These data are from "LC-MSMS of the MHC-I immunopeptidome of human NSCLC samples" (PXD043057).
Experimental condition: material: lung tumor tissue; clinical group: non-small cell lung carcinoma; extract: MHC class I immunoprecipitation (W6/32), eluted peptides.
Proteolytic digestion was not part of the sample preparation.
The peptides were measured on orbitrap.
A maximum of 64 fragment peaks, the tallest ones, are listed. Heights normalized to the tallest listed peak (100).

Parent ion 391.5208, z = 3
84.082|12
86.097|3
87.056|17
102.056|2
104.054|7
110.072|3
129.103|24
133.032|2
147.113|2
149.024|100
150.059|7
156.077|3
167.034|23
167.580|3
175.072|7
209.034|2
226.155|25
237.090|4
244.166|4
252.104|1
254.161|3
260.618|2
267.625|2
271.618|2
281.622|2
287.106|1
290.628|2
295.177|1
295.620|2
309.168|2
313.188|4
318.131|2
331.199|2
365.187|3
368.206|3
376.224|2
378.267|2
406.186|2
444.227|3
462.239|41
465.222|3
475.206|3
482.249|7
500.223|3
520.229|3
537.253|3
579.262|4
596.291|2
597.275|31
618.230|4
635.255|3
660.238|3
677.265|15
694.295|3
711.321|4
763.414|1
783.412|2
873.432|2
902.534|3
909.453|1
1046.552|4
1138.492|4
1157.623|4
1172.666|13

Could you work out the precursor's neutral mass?
1171.541 Da, found by subtracting 1.00728 from the m/z and multiplying the difference by 3.

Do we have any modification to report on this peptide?
No.

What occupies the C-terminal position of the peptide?
The residue is methionine (M).

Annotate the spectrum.
y1 +M 150.059 | y2 +S 237.090 | y3 +K 365.187 | y4 +P 462.239 | b3 +NPR 368.206 | b4 +N 482.249 | b5 +N 596.291 | b6 +D 711.321 | y4-H2O 444.227 | b4-NH3 465.222 | b5-NH3 579.262 | b6-NH3 694.295 | a1 87.056 | internal PKS-H2O 295.177 | internal PKS 313.188 | internal RNND 500.223 | internal PRNND 597.275 | K-NH3 immonium 84.082 | M immonium 104.054

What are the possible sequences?
NPRNNDPKSM (confident)

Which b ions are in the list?
b3, b4, b5 and b6.